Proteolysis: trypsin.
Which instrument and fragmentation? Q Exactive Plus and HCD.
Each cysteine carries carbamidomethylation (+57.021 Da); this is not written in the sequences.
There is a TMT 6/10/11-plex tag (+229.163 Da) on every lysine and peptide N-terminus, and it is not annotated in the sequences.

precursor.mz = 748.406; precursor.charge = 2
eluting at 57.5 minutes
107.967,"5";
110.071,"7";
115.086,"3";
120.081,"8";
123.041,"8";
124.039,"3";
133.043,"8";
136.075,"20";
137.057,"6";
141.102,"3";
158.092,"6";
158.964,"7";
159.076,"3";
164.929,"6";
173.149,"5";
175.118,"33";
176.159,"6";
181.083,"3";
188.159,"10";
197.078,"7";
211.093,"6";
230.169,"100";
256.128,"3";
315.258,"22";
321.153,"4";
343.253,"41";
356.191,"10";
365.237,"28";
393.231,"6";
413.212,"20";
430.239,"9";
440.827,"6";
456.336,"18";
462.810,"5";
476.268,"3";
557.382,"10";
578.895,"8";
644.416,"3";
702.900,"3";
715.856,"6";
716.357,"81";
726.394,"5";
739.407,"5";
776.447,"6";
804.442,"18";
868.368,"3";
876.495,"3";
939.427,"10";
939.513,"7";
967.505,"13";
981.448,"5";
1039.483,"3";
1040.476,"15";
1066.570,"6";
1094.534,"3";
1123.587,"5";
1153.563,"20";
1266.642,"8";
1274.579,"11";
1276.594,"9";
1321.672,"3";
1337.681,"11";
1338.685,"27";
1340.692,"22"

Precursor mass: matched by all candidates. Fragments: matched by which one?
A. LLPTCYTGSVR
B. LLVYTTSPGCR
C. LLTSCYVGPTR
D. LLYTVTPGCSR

C, LLTSCYVGPTR.

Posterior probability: 0.99
Assigned peaks: 133.04 is immonium C(cam) | 136.08 is immonium Y | 158.09 is y1-NH3 | 175.12 is y1 | 230.17 is cleaved tag | 256.13 is int(GPT) | 315.26 is a1 | 343.25 is b1 | 356.19 is y3-NH3 | 413.21 is y4-NH3 | 430.24 is y4 | 456.34 is b2 | 557.38 is b3 | 644.42 is b4 | 739.41 is precursor-H2O++ | 776.45 is a5 | 804.44 is b5 | 939.43 is y8 | 939.51 is a6 | 967.51 is b6 | 1040.48 is y9 | 1066.57 is b7 | 1123.59 is b8 | 1153.56 is y10